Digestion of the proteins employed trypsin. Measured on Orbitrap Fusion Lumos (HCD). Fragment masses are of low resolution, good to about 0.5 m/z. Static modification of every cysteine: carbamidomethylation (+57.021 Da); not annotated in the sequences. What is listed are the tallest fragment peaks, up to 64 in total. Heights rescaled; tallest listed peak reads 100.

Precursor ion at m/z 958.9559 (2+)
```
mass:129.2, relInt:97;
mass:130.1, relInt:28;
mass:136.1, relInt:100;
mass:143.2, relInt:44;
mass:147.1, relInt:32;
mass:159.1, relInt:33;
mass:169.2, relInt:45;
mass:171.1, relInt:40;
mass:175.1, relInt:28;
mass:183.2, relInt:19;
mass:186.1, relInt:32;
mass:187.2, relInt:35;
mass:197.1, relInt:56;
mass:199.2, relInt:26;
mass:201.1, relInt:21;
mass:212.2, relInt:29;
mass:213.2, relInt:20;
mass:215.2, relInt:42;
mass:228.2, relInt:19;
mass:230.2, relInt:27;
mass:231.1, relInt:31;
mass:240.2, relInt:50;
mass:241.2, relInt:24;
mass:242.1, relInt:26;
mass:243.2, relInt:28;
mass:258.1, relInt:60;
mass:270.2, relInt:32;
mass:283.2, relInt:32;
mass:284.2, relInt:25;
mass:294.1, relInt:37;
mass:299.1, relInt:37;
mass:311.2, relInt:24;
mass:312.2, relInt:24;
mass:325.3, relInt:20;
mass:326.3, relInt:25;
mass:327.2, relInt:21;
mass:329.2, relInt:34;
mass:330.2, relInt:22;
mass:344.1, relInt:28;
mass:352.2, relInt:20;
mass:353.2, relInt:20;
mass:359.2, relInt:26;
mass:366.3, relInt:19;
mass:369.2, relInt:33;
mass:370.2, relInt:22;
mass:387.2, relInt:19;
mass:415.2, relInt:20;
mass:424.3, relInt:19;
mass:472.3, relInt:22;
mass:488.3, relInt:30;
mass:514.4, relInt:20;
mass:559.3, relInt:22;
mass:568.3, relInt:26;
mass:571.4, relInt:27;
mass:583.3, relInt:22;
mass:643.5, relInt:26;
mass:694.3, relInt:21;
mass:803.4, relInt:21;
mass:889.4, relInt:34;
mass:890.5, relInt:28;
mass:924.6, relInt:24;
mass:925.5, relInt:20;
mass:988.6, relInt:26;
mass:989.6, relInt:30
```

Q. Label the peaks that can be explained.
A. 147.1 y1 +K; 294.1 y2 +M[Oxidation]; 643.5 y5 +HLV; 988.6 y8 +MVD; 559.3 y9²⁺ +E; 215.2 b2 +IT; 344.1 b3 +E; 472.3 b4 +Q; 129.2 y1-H2O; 488.3 y4-H2O; 197.1 b2-H2O; 326.3 b3-H2O; 583.3 b5-H2O; 187.2 a2

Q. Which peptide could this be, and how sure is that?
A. ITEQEAQEMVDHLVM[Oxidation]K
P(correct): 90%
Other candidates: ITEQEAQEM[Oxidation]VDHLVMK 5%

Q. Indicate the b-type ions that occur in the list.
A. b2, b3 and b4.

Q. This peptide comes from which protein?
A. Formate acetyltransferase 1 (pflB, P09373), residues 297 to 312.